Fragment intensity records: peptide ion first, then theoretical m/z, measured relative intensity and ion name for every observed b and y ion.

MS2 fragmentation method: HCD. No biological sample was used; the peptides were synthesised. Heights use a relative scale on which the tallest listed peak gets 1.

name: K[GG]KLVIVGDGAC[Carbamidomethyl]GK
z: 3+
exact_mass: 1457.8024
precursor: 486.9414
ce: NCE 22
peakList:
  204.134: 0.020  # y2
  292.200: 0.030  # b4++
  304.129: 0.020  # y6++
  332.640: 0.040  # y7++
  348.742: 0.180  # b5++
  364.165: 0.030  # y3
  371.240: 0.010  # b2
  382.174: 0.250  # y8++
  398.276: 0.260  # b6++
  426.787: 0.080  # b7++
  435.202: 0.030  # y4
  438.716: 0.030  # y9++
  484.300: 0.060  # b8++
  492.223: 0.170  # y5
  583.393: 0.270  # b4
  607.250: 0.230  # y6
  664.272: 1.000  # y7
  696.477: 0.560  # b5
  763.340: 0.350  # y8
  795.545: 0.080  # b6
  876.424: 0.030  # y9

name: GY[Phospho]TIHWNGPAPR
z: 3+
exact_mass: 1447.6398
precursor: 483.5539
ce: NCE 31
peakList:
  175.119: 0.300  # y1
  220.634: 0.250  # y4++
  272.172: 0.410  # y2
  301.058: 0.440  # b2
  343.209: 0.290  # y3
  402.106: 0.310  # b3
  440.262: 0.630  # y4
  467.736: 0.800  # y8++
  497.283: 1.000  # y5
  524.278: 0.200  # y9++
  574.802: 0.250  # y10++
  611.326: 0.600  # y6
  652.249: 0.320  # b5
  797.405: 0.560  # y7
  934.464: 0.100  # y8

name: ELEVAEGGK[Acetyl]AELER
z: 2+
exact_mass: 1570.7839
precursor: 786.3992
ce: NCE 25
peakList:
  175.119: 0.060  # y1
  243.134: 0.160  # b2
  304.162: 0.070  # y2
  372.177: 0.400  # b3
  417.246: 0.120  # y3
  471.245: 0.140  # b4
  515.762: 0.010  # y9++
  542.282: 0.170  # b5
  546.288: 0.130  # y4
  551.280: 0.080  # y10++
  600.815: 0.080  # y11++
  617.325: 0.220  # y5
  665.336: 0.090  # y12++
  671.325: 0.100  # b6
  721.878: 0.010  # y13++
  728.346: 0.030  # b7
  785.368: 0.010  # b8
  787.431: 0.080  # y6
  844.452: 0.220  # y7
  901.474: 0.960  # y8
  955.473: 0.050  # b9
  1026.510: 0.030  # b10
  1030.516: 0.760  # y9
  1101.553: 1.000  # y10
  1155.553: 0.040  # b11
  1200.622: 0.330  # y11
  1268.637: 0.010  # b12
  1329.664: 0.120  # y12

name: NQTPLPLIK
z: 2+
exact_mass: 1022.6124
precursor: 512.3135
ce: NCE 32
peakList:
  147.113: 0.120  # y1
  243.109: 0.540  # b2
  260.197: 0.080  # y2
  340.739: 0.110  # y6++
  344.156: 0.170  # b3
  373.281: 0.020  # y3
  470.334: 0.550  # y4
  554.293: 0.010  # b5
  583.418: 0.060  # y5
  680.471: 1.000  # y6
  781.518: 0.590  # y7
  909.577: 0.020  # y8

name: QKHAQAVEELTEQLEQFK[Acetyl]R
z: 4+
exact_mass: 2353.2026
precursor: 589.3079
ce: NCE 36
peakList:
  175.119: 0.380  # y1
  246.650: 0.040  # y3++
  345.224: 0.220  # y2
  446.735: 0.060  # b8++
  492.293: 0.470  # y3
  511.257: 0.350  # b9++
  567.799: 0.150  # b10++
  593.315: 0.040  # b5
  618.323: 0.150  # b11++
  620.352: 0.790  # y4
  664.353: 0.040  # b6
  682.844: 0.110  # b12++
  749.394: 1.000  # y5
  763.421: 0.040  # b7
  862.478: 0.580  # y6
  892.464: 0.050  # b8
  990.537: 0.110  # y7
  1021.506: 0.110  # b9
  1134.590: 0.050  # b10

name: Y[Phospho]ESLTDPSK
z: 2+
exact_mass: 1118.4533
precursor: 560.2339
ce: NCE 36
peakList:
  147.113: 0.110  # y1
  234.145: 0.140  # y2
  331.198: 1.000  # y3
  373.080: 0.200  # b2
  446.225: 0.120  # y4
  460.112: 0.090  # b3
  547.272: 0.200  # y5
  660.356: 0.110  # y6
  747.388: 0.450  # y7
  876.431: 0.040  # y8

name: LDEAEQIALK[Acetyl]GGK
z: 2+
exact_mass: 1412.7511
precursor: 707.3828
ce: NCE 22
peakList:
  147.113: 0.050  # y1
  204.134: 0.060  # y2
  229.118: 0.240  # b2
  261.156: 0.630  # y3
  358.161: 0.270  # b3
  428.766: 0.010  # y8++
  429.198: 0.250  # b4
  431.261: 0.410  # y4
  493.287: 0.030  # y9++
  528.806: 0.020  # y10++
  544.345: 0.380  # y5
  558.241: 0.240  # b5
  593.327: 0.300  # y11++
  615.382: 1.000  # y6
  650.841: 0.080  # y12++
  686.299: 0.320  # b6
  728.466: 0.520  # y7
  799.383: 0.390  # b7
  856.525: 0.550  # y8
  870.420: 0.240  # b8
  983.504: 0.190  # b9
  985.568: 0.480  # y9
  1056.605: 0.310  # y10
  1153.610: 0.330  # b10
  1185.647: 0.130  # y11
  1210.631: 0.050  # b11
  1267.653: 0.030  # b12
  1300.674: 0.050  # y12

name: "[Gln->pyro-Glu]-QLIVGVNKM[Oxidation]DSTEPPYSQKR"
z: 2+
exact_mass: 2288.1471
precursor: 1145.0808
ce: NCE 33
peakList:
  175.119: 0.150  # y1
  303.214: 0.040  # y2
  338.207: 0.200  # b3
  431.272: 0.040  # y3
  437.276: 0.200  # b4
  494.297: 0.320  # b5
  518.305: 0.080  # y4
  593.366: 0.060  # b6
  681.368: 0.020  # y5
  778.421: 0.080  # y6
  791.880: 0.030  # y13++
  848.902: 0.050  # y14++
  875.473: 1.000  # y7
  886.432: 0.010  # b16++
  898.436: 0.010  # y15++
  926.947: 0.050  # y16++
  976.481: 0.020  # y17++
  982.539: 0.010  # b9
  1004.516: 0.080  # y8
  1097.566: 0.040  # b10
  1105.564: 0.100  # y9
  1192.596: 0.190  # y10
  1307.623: 0.140  # y11
  1414.688: 0.020  # b13
  1454.658: 0.040  # y12
  1582.753: 0.010  # y13
  1696.796: 0.040  # y14
  1771.857: 0.010  # b16
  1852.886: 0.010  # y16

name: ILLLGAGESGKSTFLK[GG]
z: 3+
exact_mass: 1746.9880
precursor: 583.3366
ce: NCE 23
peakList:
  227.175: 0.440  # b2
  261.156: 0.190  # y1
  340.259: 0.210  # b3
  374.240: 0.050  # y2
  453.344: 0.050  # b4
  491.272: 0.020  # y8++
  521.308: 0.020  # y3
  619.822: 0.050  # y11++
  648.333: 0.490  # y12++
  704.875: 0.410  # y13++
  709.388: 0.010  # y5
  761.417: 1.000  # y14++
  817.959: 0.170  # y15++
  894.504: 0.010  # y7
  981.536: 0.030  # y8
  1167.600: 0.020  # y10

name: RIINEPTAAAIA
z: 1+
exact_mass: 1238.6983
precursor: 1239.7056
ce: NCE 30
peakList:
  270.192: 0.110  # b2
  497.319: 0.220  # b4
  614.351: 0.170  # y7
  626.362: 1.000  # b5
  824.462: 0.080  # b7
  895.500: 0.090  # b8
  966.537: 0.090  # b9
  1037.574: 0.100  # b10
  1150.658: 0.230  # b11

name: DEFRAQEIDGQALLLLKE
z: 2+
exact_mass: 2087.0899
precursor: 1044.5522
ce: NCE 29
peakList:
  148.060: 0.040  # y1
  245.077: 0.020  # b2
  276.155: 0.460  # y2
  389.239: 0.200  # y3
  502.324: 0.160  # y4
  548.246: 0.060  # b4
  615.408: 0.110  # y5
  645.291: 0.250  # b11++
  680.810: 1.000  # b12++
  728.492: 0.030  # y6
  737.352: 0.560  # b13++
  747.342: 0.050  # b6
  793.894: 0.350  # b14++
  799.529: 0.030  # y7
  850.436: 0.120  # b15++
  876.385: 0.080  # b7
  906.978: 0.040  # b16++
  922.517: 0.170  # y16++
  971.026: 0.050  # b17++
  984.609: 0.140  # y9
  987.039: 0.130  # y17++
  989.469: 0.100  # b8
  1099.636: 0.040  # y10
  1104.496: 0.260  # b9
  1161.517: 0.030  # b10
  1289.576: 0.090  # b11
  1360.613: 0.080  # b12
  1473.697: 0.080  # b13
  1586.781: 0.050  # b14